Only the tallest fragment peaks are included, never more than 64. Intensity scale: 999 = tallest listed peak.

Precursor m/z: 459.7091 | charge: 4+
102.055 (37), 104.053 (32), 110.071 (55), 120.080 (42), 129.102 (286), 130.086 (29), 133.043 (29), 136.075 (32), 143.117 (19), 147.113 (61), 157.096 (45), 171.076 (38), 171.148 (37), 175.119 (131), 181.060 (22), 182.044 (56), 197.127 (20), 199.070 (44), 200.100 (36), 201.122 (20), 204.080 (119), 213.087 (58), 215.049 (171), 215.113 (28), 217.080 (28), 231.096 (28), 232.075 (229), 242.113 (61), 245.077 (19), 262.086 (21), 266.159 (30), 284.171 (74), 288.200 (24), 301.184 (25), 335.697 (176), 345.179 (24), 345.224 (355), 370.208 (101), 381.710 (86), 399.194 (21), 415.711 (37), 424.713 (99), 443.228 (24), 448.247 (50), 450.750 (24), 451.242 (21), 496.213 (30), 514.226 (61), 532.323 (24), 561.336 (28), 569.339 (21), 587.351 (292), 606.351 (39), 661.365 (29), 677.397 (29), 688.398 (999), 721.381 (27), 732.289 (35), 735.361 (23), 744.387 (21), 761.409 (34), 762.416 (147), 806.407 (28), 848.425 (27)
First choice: DM[Oxidation]DELKKEVSMDDHK, probability 0.75; DMDELKKEVSM[Oxidation]DDHK, probability 0.10
Measured neutral mass: 1834.807 Da
Annotation for the first candidate:
102.055,immonium E
104.053,immonium M
110.071,immonium H
129.102,y1-H2O
130.086,y1-NH3
147.113,y1
199.070,b2-CH4SO
200.100,y3++
266.159,y2-H2O
284.171,y2
399.194,y3
496.213,y4-H2O
514.226,y4
732.289,y6

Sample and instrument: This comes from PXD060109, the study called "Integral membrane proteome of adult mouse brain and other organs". Organism of origin: Mus musculus. Recorded for this sample: genotype: wild type; material: kidney; extract: integral membrane fraction (carbonate-extracted); time: adult. The sample was digested using trypsin.